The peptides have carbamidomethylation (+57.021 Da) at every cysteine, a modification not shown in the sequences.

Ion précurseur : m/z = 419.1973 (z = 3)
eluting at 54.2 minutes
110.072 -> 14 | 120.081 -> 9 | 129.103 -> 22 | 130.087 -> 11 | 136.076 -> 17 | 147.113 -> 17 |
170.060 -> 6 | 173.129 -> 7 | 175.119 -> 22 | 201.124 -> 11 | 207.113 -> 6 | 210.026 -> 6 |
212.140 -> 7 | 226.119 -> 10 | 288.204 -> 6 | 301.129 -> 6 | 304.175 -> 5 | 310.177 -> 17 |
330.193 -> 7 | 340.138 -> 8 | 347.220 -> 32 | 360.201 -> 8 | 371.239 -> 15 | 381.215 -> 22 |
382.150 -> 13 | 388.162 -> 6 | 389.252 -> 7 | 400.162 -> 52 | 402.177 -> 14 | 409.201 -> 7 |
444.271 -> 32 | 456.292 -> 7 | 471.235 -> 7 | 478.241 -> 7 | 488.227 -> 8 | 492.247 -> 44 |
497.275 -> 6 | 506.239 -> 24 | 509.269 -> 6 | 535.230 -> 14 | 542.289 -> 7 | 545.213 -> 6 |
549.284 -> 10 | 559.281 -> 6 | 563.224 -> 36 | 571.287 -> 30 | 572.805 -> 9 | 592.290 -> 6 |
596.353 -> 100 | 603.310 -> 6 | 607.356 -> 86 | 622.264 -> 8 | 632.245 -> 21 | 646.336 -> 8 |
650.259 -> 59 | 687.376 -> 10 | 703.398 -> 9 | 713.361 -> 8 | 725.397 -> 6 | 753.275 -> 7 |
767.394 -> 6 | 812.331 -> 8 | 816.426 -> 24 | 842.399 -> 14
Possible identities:
1. DFHYSPQAYK (99%)
Mods: none | Chemical formula: C59H78N14O17 | Matched intensity: 38% | Backbone bonds with an ion: 7 of 9 | Source protein: V-type proton ATPase subunit C (BN1205_100750, B6K9L7) | Protein positions: 272-281 | Species: Toxoplasma gondii | Residues whose order the peaks leave open: D1-H3
Peak assignments:
110.072  imm H
120.081  imm F
129.103  y1-H2O
130.087  y1-NH3
136.076  imm Y
147.113  y1
310.177  y2
381.215  y3
382.150  b3-H2O
388.162  int(HYS)
400.162  b3
492.247  y4-NH3
509.269  y4
535.230  a4
545.213  b4-H2O
563.224  b4
622.264  a5
632.245  b5-H2O
650.259  b5

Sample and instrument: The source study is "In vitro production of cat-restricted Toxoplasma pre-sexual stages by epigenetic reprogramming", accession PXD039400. The study covers Homo sapiens and Toxoplasma gondii RH. Proteolytic enzyme: trypsin. Source instrument: Q Exactive HF.